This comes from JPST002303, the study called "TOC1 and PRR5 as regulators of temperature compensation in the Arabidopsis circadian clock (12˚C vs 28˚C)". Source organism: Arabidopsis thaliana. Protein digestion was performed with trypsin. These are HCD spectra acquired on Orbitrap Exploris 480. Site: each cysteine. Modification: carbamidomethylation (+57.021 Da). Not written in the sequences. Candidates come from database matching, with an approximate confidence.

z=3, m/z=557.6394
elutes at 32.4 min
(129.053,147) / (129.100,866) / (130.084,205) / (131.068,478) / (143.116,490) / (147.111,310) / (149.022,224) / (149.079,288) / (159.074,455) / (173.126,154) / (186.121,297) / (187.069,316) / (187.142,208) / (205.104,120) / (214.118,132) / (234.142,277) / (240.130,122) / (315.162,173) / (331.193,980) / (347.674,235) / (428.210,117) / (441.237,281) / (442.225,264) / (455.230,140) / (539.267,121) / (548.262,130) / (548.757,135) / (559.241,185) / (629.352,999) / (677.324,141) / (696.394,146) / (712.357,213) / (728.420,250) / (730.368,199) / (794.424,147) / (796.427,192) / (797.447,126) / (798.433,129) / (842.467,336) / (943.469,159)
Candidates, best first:
- EKVNGTTVNVGIQPSK: 99%
Elemental formula: C71H123N21O25 | Precursor mass error: -2.1 ppm | Matched intensity: 60% | Cleavages seen: 8 of 15 | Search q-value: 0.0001 | Observed mass: 1669.896 Da | Stretches of unproven order: E1-T6, G11-Q13
Ions assigned:
y1	147.111
y2	234.142
y3	331.193
y6	629.352
y7	728.420
y8	842.467
b6²⁺	315.162
b7	730.368
b9	943.469
y1-H2O	129.100
y1-NH3	130.084
y4-H2O	441.237
y4-NH3	442.225
b2-H2O	240.130
b7-H2O	712.357
GT internal	159.074
VN-CO internal	186.121
VN internal	214.118